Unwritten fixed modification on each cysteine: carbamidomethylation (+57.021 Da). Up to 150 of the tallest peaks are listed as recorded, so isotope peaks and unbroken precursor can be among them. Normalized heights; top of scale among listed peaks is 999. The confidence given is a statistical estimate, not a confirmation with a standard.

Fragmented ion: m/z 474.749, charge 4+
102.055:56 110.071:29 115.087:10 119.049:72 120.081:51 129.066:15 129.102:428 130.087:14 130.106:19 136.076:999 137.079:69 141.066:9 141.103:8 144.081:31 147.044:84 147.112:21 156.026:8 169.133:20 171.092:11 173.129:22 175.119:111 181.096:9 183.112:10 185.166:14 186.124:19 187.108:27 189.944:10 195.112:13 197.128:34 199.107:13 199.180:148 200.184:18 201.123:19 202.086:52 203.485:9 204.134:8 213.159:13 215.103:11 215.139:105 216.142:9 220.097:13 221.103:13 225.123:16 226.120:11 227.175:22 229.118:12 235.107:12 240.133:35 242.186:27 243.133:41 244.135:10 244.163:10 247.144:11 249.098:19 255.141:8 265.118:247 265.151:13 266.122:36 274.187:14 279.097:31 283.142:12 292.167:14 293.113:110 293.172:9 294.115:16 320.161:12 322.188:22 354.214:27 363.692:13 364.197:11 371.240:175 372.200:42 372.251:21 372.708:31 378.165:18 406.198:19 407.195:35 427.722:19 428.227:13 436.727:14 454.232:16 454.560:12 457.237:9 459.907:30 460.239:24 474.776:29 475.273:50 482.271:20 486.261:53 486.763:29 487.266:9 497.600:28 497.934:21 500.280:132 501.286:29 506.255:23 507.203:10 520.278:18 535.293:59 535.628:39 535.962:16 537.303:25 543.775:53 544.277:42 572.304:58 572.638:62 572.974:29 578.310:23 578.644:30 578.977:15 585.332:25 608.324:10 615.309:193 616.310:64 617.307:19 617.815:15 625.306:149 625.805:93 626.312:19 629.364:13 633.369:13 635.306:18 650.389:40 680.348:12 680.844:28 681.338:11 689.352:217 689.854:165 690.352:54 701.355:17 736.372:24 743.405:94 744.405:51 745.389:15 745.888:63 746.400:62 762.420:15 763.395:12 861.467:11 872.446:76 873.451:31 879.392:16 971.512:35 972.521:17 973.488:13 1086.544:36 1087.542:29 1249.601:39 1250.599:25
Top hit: YELIKYDVEKDEPVR - 0.99
Elemental formula: C86H134N20O28
Monoisotopic mass: 1894.9676 Da
Cleavages seen: 14 of 14
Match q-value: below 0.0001
Protein match: Long-chain fatty acid transport protein 2 (Slc27a2, O35488)
Species: Mus musculus
Neutral mass: 1894.967 Da
Stretches of unproven order: none
Explained peaks:
136.076 → imm(Y)
265.118 → a(2)
689.352 → y(11)^2
615.309 → y(5)
371.240 → y(3)
689.854 → y(11)^2 13C
625.306 → y(10)^2
199.180 → internal LI-CO
500.280 → y(4)
175.119 → y(1)
293.113 → b(2)
215.139 → internal EL-CO
743.405 → y(6)
625.805 → y(10)^2 13C
872.446 → y(7)
137.079 → imm(Y) 13C
616.310 → y(5) 13C
745.888 → y(12)^2
535.293 → y(13)^3
102.055 → imm(E)
690.352 → y(11)^2 13C2
486.261 → y(8)^2
543.775 → y(9)^2
744.405 → y(6) 13C
544.277 → y(9)^2 13C
243.133 → internal EL
1249.601 → y(10)
535.628 → y(13)^3 13C
1086.544 → y(9)
266.122 → a(2) 13C
971.512 → y(8)
407.195 → internal KYD
197.128 → internal PV
873.451 → y(7) 13C
279.097 → internal YD
578.644 → y(14)^3 13C
459.907 → y(11)^3
1087.542 → y(9) 13C
486.763 → y(8)^2 13C
501.286 → y(4) 13C
497.600 → y(12)^3
680.844 → y(11)-NH3^2
354.214 → y(3)-NH3
187.108 → internal DV-CO
242.186 → internal IK
1250.599 → y(10) 13C
460.239 → y(11)^3 13C
578.310 → y(14)^3
227.175 → internal LI
497.934 → y(12)^3 13C
169.133 → internal PV-CO
482.271 → y(4)-H2O
626.312 → y(10)^2 13C2
201.123 → internal VE-CO
186.124 → y(3)^2
406.198 → b(3)
427.722 → y(7)-H2O^2
200.184 → internal LI-CO 13C
520.278 → internal IKYD
378.165 → internal YDV
972.521 → y(8) 13C
225.123 → internal EL-H2O
454.232 → b(7)-H2O^2
294.115 → b(2) 13C
535.962 → y(13)^3 13C2
578.977 → y(14)^3 13C2
274.187 → y(2)
292.167 → internal KY
436.727 → y(7)^2
428.227 → y(7)-H2O^2 13C
629.364 → b(5)-H2O
363.692 → y(6)-NH3^2
229.118 → internal VE
680.348 → y(11)-H2O^2
215.103 → internal DV
364.197 → y(6)-NH3^2 13C
244.135 → internal EL 13C
487.266 → y(8)^2 13C2
216.142 → internal EL-CO 13C

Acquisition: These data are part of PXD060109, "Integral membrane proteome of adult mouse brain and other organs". Material from Mus musculus was analysed. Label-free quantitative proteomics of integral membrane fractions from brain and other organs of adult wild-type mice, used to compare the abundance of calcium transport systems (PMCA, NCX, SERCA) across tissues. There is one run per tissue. Sample details: genotype: wild type; material: intestine; extract: integral membrane fraction (carbonate-extracted); time: adult. Digestion was done with trypsin.